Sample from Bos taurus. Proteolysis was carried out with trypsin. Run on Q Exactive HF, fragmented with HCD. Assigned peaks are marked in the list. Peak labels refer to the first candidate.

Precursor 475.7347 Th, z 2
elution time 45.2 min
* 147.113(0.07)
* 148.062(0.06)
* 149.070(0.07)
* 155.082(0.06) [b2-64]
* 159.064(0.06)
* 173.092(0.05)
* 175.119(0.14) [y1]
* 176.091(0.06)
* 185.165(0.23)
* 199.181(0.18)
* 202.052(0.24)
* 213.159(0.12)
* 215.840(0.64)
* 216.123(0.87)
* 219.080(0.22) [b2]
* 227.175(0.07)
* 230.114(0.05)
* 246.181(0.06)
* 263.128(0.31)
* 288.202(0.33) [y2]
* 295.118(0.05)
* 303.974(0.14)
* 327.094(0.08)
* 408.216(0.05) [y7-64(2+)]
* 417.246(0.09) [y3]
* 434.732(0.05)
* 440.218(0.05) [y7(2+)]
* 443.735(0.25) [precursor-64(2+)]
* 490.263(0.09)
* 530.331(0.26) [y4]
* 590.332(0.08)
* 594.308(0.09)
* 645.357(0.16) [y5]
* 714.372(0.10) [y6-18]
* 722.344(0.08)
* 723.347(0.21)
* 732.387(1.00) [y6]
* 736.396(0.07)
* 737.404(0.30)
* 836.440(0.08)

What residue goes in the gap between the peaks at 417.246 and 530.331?
The match is leucine or isoleucine (L/I): gap 113.085, residue mass 113.084.

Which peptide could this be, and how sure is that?
AM(+15.99)SDLELR [99%]

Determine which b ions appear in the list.
b2.

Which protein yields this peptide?
Vasopressin-neurophysin 2-copeptin (AVP, P01180), residues 32 to 39.